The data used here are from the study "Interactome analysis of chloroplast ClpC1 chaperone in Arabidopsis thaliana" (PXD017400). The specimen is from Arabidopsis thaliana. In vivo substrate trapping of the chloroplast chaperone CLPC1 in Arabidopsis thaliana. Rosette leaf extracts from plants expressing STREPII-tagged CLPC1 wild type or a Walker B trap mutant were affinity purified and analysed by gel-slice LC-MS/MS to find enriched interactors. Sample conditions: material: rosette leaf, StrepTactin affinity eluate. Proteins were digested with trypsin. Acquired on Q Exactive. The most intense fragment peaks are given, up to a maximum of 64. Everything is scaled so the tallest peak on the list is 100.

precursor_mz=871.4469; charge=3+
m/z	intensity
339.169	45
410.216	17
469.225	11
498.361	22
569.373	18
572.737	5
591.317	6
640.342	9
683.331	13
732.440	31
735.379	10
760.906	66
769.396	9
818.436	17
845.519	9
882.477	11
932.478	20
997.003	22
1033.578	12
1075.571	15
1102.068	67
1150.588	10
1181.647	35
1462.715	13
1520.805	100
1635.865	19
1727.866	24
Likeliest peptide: [-17.0265]-QLNAPLEEVDPEIADIIEHEKAR
Assignment confidence: fairly confident, 90%
Could also be: n/a
Modified residues: cyclisation to pyroglutamate on the N-terminus; Chemical formula: C114H182N30O40; Theoretical neutral mass: 2611.3130 Da; Matched intensity: 69%; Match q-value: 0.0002; Measured neutral mass: 2611.319 Da
Identified fragments: 640.342 y5, 769.396 y6, 882.477 y7, 1181.647 y10, 591.317 y10 2+, 1520.805 y13, 760.906 y13 2+, 1635.865 y14, 818.436 y14 2+, 932.478 y16 2+, 997.003 y17 2+, 1102.068 y19 2+, 339.169 b3, 683.331 int PLEEVD